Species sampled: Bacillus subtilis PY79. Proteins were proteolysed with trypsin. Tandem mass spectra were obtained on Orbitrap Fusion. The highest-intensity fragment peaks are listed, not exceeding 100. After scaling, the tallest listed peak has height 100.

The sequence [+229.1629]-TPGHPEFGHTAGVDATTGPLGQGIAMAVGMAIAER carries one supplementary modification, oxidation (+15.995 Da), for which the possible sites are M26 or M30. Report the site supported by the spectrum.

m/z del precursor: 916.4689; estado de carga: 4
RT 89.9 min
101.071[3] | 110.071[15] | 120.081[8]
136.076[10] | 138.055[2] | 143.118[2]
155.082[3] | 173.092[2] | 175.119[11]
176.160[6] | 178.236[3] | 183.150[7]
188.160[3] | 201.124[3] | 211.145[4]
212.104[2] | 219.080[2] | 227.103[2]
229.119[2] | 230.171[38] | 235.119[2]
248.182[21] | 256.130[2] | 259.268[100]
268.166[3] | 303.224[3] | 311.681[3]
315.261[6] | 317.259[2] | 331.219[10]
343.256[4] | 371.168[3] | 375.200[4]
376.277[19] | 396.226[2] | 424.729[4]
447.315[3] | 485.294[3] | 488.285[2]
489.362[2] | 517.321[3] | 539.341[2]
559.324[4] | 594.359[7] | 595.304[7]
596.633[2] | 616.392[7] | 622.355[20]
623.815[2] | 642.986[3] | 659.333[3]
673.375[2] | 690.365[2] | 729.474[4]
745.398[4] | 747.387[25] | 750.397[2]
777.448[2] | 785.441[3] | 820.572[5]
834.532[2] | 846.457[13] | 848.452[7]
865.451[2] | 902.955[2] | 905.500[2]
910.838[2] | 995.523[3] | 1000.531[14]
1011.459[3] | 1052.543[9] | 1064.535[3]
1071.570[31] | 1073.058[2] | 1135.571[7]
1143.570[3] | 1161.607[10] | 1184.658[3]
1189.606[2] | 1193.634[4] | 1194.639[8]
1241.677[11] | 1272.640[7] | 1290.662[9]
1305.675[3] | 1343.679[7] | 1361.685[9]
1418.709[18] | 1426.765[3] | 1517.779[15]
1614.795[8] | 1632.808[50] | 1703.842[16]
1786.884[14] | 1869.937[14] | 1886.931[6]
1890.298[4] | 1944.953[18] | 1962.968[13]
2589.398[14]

M26, not M30, is consistent with y6 at 690.365, y7 at 747.387 and y8 at 846.457. The modification sits at M26, so the peptide is [+229.1629]-TPGHPEFGHTAGVDATTGPLGQGIAM[+15.9949]AVGMAIAER.

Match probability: 0.90
Explained peaks:
101.071  immonium Q
110.071  immonium H
120.081  immonium F
155.082  internal PG
173.092  internal TA
175.119  y1
183.150  internal PL-CO
211.145  internal PL
219.080  internal AM[+15.9949]
227.103  internal PE
230.171  cleaved tag
235.119  internal HP
256.130  internal TGP
268.166  internal GPL
303.224  a1
311.681  b4^2
331.219  b1
375.200  y3
396.226  internal PLGQ
424.729  b6^2
485.294  b3
488.285  y4
559.324  y5
594.359  a4
595.304  b9^2
622.355  b4
690.365  y6
747.387  y7
750.397  b13-H2O^2
846.457  y8
848.452  b6
902.955  b16^2
995.523  b7
1000.531  y10-CH4SO
1052.543  b8
1064.535  y10
1071.570  y11-CH4SO
1135.571  y11
1161.607  a9
1184.658  y12-CH4SO
1189.606  b9
1241.677  y13-CH4SO
1272.640  b10-H2O
1290.662  b10
1305.675  y13
1343.679  b11-H2O
1361.685  b11
1418.709  b12
1426.765  y15-CH4SO
1517.779  b13
1614.795  b14-H2O
1632.808  b14
1703.842  b15
1786.884  b16-H2O
1944.953  b18-H2O
1962.968  b18